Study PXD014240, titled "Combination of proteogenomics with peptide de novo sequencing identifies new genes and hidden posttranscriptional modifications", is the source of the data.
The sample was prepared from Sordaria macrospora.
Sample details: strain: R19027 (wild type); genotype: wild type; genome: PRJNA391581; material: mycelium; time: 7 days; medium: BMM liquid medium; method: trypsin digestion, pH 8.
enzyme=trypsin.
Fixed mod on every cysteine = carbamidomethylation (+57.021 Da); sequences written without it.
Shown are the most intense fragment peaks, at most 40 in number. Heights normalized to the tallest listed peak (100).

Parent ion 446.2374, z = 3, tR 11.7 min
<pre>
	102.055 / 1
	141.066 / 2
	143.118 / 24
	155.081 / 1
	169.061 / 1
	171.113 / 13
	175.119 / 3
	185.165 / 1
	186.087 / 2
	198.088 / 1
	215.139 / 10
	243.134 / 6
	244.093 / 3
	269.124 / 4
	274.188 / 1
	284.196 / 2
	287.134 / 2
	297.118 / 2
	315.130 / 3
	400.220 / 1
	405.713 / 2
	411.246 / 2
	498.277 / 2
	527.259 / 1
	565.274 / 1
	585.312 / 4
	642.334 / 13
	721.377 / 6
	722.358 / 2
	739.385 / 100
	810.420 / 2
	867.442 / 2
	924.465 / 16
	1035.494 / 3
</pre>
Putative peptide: AVLEGGAPGSSHVR
Match probability: 0.99
Modified residues: none; Share of listed intensity explained: 94%; Bond coverage: 12 of 13; From protein: GRIP domain-containing protein (SMACR_06837, A0A8S8ZL06); Organism: Sordaria macrospora; Neutral mass: 1335.690 Da; Order not shown by the fragments: A1-V2
Fragment assignments:
- y1, 175.119
- y2, 274.188
- y3, 411.246
- y4, 498.277
- y5, 585.312
- y6, 642.334
- y7, 739.385
- y8, 810.420
- y8++, 405.713
- y9, 867.442
- y10, 924.465
- y11++, 527.259
- b2, 171.113
- b3, 284.196
- y7-H2O, 721.377
- y7-NH3, 722.358
- y11-H2O, 1035.494
- a2, 143.118
- int PG, 155.081
- int GGA, 186.087
- int LE-CO, 215.139
- int LE, 243.134
- int EGG, 244.093
- int EGGA, 315.130
- int PGSSHV, 565.274
- imm(E), 102.055